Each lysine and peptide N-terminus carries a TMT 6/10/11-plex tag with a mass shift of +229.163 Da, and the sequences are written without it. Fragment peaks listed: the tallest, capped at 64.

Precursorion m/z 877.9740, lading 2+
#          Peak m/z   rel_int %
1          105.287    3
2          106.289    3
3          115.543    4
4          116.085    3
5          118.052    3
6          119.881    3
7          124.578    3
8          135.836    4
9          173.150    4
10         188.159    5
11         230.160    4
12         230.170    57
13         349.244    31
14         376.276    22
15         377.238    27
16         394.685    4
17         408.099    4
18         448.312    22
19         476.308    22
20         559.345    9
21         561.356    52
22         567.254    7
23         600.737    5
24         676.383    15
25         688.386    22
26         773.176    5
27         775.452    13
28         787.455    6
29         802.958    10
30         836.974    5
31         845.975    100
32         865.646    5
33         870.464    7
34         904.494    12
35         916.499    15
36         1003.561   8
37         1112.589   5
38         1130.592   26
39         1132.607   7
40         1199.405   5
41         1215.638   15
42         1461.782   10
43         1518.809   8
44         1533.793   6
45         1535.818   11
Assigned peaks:
y1 +K: 376.28
y3 +GQ: 561.36
y4 +D: 676.38
y5 +V: 775.45
y6 +E: 904.49
y7 +V: 1003.56
y8 +E: 1132.61
b1 +F: 377.24
b2 +V: 476.31
y9-CH4SO: 1215.64
b3-CH4SO: 559.35
b4-CH4SO: 688.39
b5-CH4SO: 787.46
b6-CH4SO: 916.50
b8-CH4SO: 1130.59
a1: 349.24
a2: 448.31
precursor-CH4SO++: 845.98
cleaved tag: 230.17
Putative IDs:
1. FVM[+15.9949]EVEVDGQK, 0.99
Modifications: oxidation on M3
Chemical formula: C72[13C]8H129N15[15N]2O24S
Calculated mass: 1753.9326 Da
Error: +0.5 ppm
Residues the ladder does not order: G9-Q10

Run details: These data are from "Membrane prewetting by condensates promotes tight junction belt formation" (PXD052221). In terms of species, the sample is from Canis lupus familiaris. Sample details: strain: MDCK-II. Proteins were cut into peptides with trypsin. Instrument used: Orbitrap Fusion Lumos.